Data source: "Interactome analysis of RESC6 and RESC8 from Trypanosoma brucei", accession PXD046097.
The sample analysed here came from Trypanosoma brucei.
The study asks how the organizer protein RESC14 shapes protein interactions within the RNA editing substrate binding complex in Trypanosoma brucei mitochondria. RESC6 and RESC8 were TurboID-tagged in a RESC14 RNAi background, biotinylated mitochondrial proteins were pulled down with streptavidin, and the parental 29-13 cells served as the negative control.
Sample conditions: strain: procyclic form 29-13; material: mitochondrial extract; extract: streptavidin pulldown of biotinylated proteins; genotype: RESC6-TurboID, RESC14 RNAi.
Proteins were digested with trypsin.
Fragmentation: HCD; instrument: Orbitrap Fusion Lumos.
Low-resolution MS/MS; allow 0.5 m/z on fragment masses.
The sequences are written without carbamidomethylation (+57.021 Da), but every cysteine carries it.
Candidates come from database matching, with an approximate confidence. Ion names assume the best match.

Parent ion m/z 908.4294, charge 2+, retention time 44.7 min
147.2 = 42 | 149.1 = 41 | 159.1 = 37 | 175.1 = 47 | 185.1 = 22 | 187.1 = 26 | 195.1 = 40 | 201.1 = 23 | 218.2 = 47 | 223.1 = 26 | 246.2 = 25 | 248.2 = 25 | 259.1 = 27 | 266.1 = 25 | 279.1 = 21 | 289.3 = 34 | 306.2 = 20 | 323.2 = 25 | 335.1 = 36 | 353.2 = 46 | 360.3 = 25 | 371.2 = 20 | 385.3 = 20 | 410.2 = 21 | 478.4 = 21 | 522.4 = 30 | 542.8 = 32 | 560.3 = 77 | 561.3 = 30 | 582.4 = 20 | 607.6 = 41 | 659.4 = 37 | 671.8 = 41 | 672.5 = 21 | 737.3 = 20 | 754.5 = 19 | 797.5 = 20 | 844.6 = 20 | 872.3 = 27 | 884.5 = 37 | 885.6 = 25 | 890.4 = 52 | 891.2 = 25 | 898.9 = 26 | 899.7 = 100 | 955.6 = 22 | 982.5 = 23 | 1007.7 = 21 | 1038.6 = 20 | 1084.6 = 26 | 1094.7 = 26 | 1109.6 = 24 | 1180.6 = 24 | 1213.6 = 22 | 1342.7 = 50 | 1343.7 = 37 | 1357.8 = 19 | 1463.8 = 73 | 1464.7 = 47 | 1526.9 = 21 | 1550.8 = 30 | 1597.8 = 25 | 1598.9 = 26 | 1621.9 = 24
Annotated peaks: [(175.1, "y1 +R"), (522.4, "y4 +YAL"), (797.5, "y6 +CD"), (1038.6, "y9 +GAL"), (1109.6, "y10 +A"), (1180.6, "y11 +A"), (1463.8, "y14 +PGE"), (1550.8, "y15 +S"), (1621.9, "y16 +A"), (195.1, "b2 +HG"), (266.1, "b3 +A"), (353.2, "b4 +S"), (248.2, "b3-H2O"), (335.1, "b4-H2O"), (899.7, "precursor-H2O²⁺"), (1464.7, "y14 iso1")]
Likeliest peptide: HGASPGEAAGALCDYALR
Probability: 0.99
Runners-up: n/a
Mods: only the fixed ones
Precursor error: +4.0 ppm
Matched intensity: 31%
Backbone bonds with an ion: 9 of 17
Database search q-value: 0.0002
Protein's organism: Trypanosoma brucei
Order taken from the database: H1-G2, P5-E7, G10-L12, C13-D14, Y15-L17